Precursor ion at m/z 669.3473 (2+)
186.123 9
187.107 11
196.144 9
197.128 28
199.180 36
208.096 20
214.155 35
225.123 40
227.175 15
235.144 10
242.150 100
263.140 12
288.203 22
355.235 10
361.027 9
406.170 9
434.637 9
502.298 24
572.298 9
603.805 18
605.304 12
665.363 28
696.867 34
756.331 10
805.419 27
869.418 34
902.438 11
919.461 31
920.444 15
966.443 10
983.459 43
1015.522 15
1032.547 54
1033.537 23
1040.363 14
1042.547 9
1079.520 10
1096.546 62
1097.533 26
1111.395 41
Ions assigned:
y4	502.298
y5 +Y	665.363
y7 +GM[Oxidation]	869.418
y8 +N	983.459
y9 +L	1096.546
b2 +IQ	242.150
b3 +L	355.235
y7-CH4SO	805.419
y8-CH4SO	919.461
y8-NH3	966.443
y9-CH4SO	1032.547
y9-NH3	1079.520
b2-NH3	225.123
a2	214.155
YNQ internal	406.170
Ranked matches:
1) IQLNGM[Oxidation]YNQIK, almost certain, 99%
Modifications: oxidation on M6
Chemical formula: C58H96N16O18S
Monoisotopic mass: 1336.6809 Da
Mass error: -0.7 ppm
Matched intensity: 55%
Source protein: Photosystem P840 reaction center, large subunit (CT2020, Q8KAY0)

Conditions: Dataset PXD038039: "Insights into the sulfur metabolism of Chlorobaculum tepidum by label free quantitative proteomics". This one is from Chlorobaculum tepidum TLS. Enzymatic digestion was performed using trypsin. Fragmentation | HCD.